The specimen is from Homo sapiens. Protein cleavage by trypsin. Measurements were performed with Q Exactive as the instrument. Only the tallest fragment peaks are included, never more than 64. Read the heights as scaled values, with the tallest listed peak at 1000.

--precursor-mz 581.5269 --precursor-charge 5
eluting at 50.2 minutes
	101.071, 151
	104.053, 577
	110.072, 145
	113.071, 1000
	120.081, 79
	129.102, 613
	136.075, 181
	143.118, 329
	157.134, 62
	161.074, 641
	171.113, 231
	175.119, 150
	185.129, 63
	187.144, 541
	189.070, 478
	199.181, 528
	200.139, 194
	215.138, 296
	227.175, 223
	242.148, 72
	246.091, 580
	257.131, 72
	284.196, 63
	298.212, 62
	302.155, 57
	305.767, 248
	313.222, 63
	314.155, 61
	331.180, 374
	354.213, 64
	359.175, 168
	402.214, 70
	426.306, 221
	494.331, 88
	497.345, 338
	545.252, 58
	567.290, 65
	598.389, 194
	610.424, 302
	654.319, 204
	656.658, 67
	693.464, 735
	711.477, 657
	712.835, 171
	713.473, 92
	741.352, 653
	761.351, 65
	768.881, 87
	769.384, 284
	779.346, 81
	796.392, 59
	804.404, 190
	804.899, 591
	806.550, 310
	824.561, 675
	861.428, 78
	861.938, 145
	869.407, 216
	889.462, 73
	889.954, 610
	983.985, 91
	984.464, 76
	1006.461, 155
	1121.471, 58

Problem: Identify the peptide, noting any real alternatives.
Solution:
1. AKLIALTLLGMGLALFRN[Deamidated]HQSSYQTR (fairly confident, 95%)

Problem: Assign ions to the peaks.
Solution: y1 = 175.119, y4 = 567.290, y5 = 654.319, y6 = 741.352, y7 = 869.407, y8 = 1006.461, y11^2 = 712.835, y12^2 = 769.384, y13^2 = 804.899, y14^2 = 861.428, y15^2 = 889.954, y17^2 = 983.985, b2 = 200.139, b3 = 313.222, b4 = 426.306, b5 = 497.345, b6 = 610.424, b7 = 711.477, b8 = 824.561, y13-NH3^2 = 796.392, b7-H2O = 693.464, b8-H2O = 806.550, internal-LG-CO = 143.118, internal-IA-CO = 157.134, internal-GM-CO = 161.074, internal-LG = 171.113, internal-IA = 185.129, internal-LT-CO = 187.144, internal-GM = 189.070, internal-LI-CO = 199.181, internal-LT = 215.138, internal-LI = 227.175, internal-GLA = 242.148, internal-GMG = 246.091, internal-LLG = 284.196, internal-LIA = 298.212, internal-LGM = 302.155, internal-LGMG = 359.175, imm. Q = 101.071, imm. M = 104.053, imm. H = 110.072, imm. F = 120.081, imm. Y = 136.075

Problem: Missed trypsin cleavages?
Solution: The count is 2, after K2 and R17.

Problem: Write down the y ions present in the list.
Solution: y1, y4, y5, y6, y7, y8, y11, y12, y13, y14, y15 and y17.

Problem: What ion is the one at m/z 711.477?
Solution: For m/z 711.477, the assignment is b7: the first 7 residues (AKLIALT), charge 1+.